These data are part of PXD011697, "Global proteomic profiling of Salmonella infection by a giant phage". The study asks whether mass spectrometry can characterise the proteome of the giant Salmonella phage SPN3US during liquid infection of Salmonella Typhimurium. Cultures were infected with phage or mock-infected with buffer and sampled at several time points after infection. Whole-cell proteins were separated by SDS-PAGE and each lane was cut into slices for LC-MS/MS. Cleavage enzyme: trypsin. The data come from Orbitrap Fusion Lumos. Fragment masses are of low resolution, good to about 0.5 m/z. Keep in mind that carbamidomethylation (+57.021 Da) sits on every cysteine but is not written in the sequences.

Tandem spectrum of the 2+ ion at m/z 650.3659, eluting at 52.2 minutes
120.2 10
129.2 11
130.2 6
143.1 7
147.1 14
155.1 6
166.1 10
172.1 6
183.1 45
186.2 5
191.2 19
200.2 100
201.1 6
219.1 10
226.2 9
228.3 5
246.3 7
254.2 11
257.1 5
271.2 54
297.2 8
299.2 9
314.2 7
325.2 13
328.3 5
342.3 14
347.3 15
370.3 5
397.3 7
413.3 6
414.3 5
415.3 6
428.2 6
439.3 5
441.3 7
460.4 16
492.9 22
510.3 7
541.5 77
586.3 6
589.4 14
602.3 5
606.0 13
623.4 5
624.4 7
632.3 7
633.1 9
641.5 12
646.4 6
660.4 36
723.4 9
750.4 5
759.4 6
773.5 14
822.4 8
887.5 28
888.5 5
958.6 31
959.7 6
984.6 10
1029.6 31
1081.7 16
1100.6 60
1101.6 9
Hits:
- AQAAANIAELTVK (confident)
Modifications: none | Elemental formula: C56H98N16O19 | Error: -1.7 ppm | Share of listed intensity explained: 64% | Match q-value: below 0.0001 | Stretches of unproven order: A1-Q2
Peak identities:
120.2 10 unassigned
129.2 11 y(1)-H2O
130.2 6 unassigned
143.1 7 unassigned
147.1 14 y(1)
155.1 6 unassigned
166.1 10 unassigned
172.1 6 a(2)
183.1 45 b(2)-NH3
186.2 5 unassigned
191.2 19 unassigned
200.2 100 b(2)
201.1 6 unassigned
219.1 10 unassigned
226.2 9 unassigned
228.3 5 y(2)-H2O
246.3 7 y(2)
254.2 11 b(3)-NH3
257.1 5 unassigned
271.2 54 b(3)
297.2 8 unassigned
299.2 9 unassigned
314.2 7 a(4)
325.2 13 b(4)-NH3
328.3 5 unassigned
342.3 14 b(4)
347.3 15 y(3)
370.3 5 unassigned
397.3 7 unassigned
413.3 6 b(5)
414.3 5 unassigned
415.3 6 unassigned
428.2 6 unassigned
439.3 5 unassigned
441.3 7 unassigned
460.4 16 y(4)
492.9 22 unassigned
510.3 7 b(6)-NH3
541.5 77 unassigned
586.3 6 unassigned
589.4 14 y(5)
602.3 5 unassigned
606.0 13 y(12)-H2O^2
623.4 5 b(7)-NH3
624.4 7 unassigned
632.3 7 unassigned
633.1 9 unassigned
641.5 12 precursor-H2O^2
646.4 6 unassigned
660.4 36 y(6)
723.4 9 unassigned
750.4 5 unassigned
759.4 6 unassigned
773.5 14 y(7)
822.4 8 b(9)-H2O
887.5 28 y(8)
888.5 5 y(8) isotope
958.6 31 y(9)
959.7 6 y(9) isotope
984.6 10 unassigned
1029.6 31 y(10)
1081.7 16 unassigned
1100.6 60 y(11)
1101.6 9 y(11) isotope